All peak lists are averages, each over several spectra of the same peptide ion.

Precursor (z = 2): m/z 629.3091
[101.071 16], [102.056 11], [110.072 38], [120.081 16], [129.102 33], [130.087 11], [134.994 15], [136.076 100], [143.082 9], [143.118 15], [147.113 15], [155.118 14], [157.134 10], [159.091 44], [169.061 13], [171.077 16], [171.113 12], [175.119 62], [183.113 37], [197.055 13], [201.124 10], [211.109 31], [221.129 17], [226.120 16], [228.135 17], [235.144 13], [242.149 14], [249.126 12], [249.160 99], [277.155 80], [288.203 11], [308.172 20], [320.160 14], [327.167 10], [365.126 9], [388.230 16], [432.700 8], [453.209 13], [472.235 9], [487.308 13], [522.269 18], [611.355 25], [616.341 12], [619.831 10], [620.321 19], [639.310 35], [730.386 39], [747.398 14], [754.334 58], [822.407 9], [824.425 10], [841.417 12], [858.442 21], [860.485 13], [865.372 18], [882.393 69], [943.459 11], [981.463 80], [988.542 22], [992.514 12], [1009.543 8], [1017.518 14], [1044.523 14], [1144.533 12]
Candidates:
1. LYVQDSVYDR: 99%
Modifications: none
Monoisotopic mass: 1256.6037 Da
Matched intensity: 46%
Cleavages seen: 7 of 9
Fragment matches: 101.071 -> immonium Q, 136.076 -> immonium Y, 175.119 -> y1, 228.135 -> internal-VQ, 249.160 -> a2, 277.155 -> b2, 320.160 -> y5++, 432.700 -> y7-H2O++, 453.209 -> y3, 639.310 -> y5, 754.334 -> y6, 865.372 -> y7-NH3, 882.393 -> y7, 981.463 -> y8, 1144.533 -> y9

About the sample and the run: Organism(s): Escherichia coli. Fragmentation mode: HCD.